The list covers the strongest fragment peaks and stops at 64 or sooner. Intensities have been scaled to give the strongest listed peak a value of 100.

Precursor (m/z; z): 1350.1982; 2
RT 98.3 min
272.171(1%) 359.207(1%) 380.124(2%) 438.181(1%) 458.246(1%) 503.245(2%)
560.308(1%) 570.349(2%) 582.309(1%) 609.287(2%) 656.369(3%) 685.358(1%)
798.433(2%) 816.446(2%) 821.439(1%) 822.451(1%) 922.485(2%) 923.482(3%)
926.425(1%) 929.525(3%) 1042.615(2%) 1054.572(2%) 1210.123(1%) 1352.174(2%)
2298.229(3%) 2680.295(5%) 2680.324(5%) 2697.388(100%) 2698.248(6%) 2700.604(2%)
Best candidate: SASVSALSLIITADDGSGGPLMSPLSPR
Conf.: 0.90
Modified residues: none; Calculated mass: 2698.3847 Da; Precursor error: -1.1 ppm; Intensity explained: 12%; Backbone bonds with an ion: 8 of 27; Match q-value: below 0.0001; Protein: Microtubule-associated serine/threonine-protein kinase 3 (MAST3, O60307)
Annotated peaks: y2 +PR 272.171; y3 +S 359.207; y6 +SPL 656.369; y10 1054.572; b6 503.245; b9 +LSL 816.446; b10 +I 929.525; b11 +I 1042.615; b8-H2O 685.358; b9-H2O 798.433

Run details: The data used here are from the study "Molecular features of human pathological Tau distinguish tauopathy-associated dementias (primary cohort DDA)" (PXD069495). The sample was sourced from Homo sapiens. Conditions of this sample: material: cerebral cortex; clinical group: chronic traumatic encephalopathy; extract: sarkosyl-insoluble fraction. Protein cleavage by trypsin. The experiment used timsTOF Pro as its mass spectrometer.